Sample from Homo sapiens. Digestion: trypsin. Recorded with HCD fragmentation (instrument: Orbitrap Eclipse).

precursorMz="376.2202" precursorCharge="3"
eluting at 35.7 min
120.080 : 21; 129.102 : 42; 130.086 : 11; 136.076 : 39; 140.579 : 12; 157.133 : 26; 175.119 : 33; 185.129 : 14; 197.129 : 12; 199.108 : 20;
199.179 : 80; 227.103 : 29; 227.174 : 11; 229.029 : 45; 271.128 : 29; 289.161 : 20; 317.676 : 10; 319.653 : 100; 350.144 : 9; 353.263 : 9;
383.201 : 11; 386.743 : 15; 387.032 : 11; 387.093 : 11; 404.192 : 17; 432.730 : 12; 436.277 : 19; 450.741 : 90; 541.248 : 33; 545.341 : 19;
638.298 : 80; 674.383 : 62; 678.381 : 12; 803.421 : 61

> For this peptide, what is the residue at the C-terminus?
Arginine [R].

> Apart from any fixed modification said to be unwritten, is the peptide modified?
None to report.

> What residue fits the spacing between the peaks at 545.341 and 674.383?
Taking the difference yields 129.042, in agreement with glutamate (E), residue mass 129.043.

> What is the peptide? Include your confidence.
LIPEEEKIR - 99%

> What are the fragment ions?
ion	m/z
y7++	450.741
a2+	199.179
y5+	674.383
y6+	803.421
y1+	175.119
y4+	545.341
b2+	227.174